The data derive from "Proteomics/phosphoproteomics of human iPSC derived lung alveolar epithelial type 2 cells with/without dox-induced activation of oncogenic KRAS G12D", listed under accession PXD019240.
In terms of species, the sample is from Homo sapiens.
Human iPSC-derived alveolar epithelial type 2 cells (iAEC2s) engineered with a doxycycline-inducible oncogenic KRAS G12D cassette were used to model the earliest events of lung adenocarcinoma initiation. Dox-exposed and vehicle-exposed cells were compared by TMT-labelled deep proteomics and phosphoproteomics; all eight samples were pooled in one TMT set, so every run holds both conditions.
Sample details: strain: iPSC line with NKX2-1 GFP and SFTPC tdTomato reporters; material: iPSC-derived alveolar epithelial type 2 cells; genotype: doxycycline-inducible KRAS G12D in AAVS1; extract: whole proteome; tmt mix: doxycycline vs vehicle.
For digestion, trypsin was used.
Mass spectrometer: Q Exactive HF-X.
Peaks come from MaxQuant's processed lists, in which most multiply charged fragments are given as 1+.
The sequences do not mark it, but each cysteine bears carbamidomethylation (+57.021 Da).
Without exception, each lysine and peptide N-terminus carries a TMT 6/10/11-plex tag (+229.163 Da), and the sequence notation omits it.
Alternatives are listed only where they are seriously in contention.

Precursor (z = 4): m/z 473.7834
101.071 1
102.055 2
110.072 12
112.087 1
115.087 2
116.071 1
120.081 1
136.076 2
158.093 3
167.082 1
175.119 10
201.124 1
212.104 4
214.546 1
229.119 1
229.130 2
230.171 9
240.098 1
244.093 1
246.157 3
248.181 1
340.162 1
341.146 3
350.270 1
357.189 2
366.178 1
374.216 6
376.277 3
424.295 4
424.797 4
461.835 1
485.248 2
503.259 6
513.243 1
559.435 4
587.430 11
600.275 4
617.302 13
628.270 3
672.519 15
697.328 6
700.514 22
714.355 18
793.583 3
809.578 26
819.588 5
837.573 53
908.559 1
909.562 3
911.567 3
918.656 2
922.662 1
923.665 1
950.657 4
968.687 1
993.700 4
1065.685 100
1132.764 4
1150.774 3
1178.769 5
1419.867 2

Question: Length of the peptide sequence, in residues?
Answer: A total of 12 residues.

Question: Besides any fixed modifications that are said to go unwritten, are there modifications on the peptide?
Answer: The answer is no.

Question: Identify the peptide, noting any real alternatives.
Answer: {"KIHIDLPNEQAR": "very high, 99%"}

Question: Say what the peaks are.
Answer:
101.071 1 Q immonium
102.055 2 E immonium
110.072 12 H immonium
112.087 1 R-NH3 immonium
115.087 2 none
116.071 1 none
120.081 1 none
136.076 2 none
158.093 3 y1-NH3
167.082 1 none
175.119 10 y1
201.124 1 internal-ID-CO
212.104 4 internal-PN
214.546 1 none
229.119 1 internal-ID
229.130 2 y2-NH3
230.171 9 intact tag
240.098 1 none
244.093 1 internal-NE
246.157 3 y2
248.181 1 none
340.162 1 none
341.146 3 internal-PNE
350.270 1 none
357.189 2 y3-NH3
366.178 1 internal-HID
374.216 6 y3
376.277 3 none
424.295 4 none
424.797 4 none
461.835 1 none
485.248 2 y4-H2O
503.259 6 y4
513.243 1 none
559.435 4 a1
587.430 11 b1
600.275 4 y5-NH3
617.302 13 y5
628.270 3 none
672.519 15 a2
697.328 6 y6-NH3
700.514 22 b2
714.355 18 y6
793.583 3 none
809.578 26 a3
819.588 5 none
837.573 53 b3
908.559 1 none
909.562 3 none
911.567 3 none
918.656 2 none
922.662 1 a4
923.665 1 a4 iso1
950.657 4 b4
968.687 1 none
993.700 4 none
1065.685 100 b5
1132.764 4 none
1150.774 3 a6
1178.769 5 b6
1419.867 2 none

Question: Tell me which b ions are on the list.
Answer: b1, b2, b3, b4, b5 and b6.